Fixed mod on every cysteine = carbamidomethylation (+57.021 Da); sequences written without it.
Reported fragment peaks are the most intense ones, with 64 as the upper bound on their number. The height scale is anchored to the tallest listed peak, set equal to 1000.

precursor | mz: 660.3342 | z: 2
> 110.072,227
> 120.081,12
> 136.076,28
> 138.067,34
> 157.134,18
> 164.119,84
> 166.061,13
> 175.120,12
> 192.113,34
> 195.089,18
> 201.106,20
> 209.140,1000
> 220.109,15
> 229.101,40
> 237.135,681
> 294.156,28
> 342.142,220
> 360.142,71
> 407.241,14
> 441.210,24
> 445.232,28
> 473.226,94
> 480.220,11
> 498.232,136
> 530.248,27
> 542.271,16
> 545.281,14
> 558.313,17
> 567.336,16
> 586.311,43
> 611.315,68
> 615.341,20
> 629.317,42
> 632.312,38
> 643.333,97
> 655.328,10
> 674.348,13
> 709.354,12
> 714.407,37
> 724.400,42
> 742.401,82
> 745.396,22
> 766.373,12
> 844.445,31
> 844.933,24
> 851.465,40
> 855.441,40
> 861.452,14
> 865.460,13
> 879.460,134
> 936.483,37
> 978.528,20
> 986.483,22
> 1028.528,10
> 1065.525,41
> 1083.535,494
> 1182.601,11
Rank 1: HVPMMLIGVHGE
Confidence: high
Next best: none found
Modifications: none | Chemical formula: C58H94N16O15S2 | Calculated mass: 1318.6526 Da | Mass error: +0.9 ppm | Source protein: Lipoprotein-related protein (VC_1064, Q9KT41) | Organism: Vibrio cholerae
Peaks accounted for:
209.14: a2
237.14: b2
1083.54: y10
110.07: imm H
342.14: y3
498.23: y5
879.46: b8
643.33: internal-PMMLIG
473.23: internal-PMML
360.14: internal-PMM
611.32: y6
586.31: internal-PMMLI
724.40: y7
1065.53: y10-H2O
855.44: y8
851.47: a8
229.10: internal-PM
294.16: internal-GVH
441.21: y4
986.48: y9
201.11: internal-PM-CO
978.53: b9
195.09: internal-HG
542.27: y10++
407.24: internal-IGVH
861.45: b8-H2O
709.35: b6
1182.60: y11
480.22: y5-H2O

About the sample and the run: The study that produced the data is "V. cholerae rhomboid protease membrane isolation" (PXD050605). The sample was sourced from Vibrio cholerae O1 biovar El Tor str. N16961. The sample: strain: N16961; material: membrane fraction; fraction: gel band 10. Protein cleavage by trypsin. Data were collected on Orbitrap Fusion Lumos.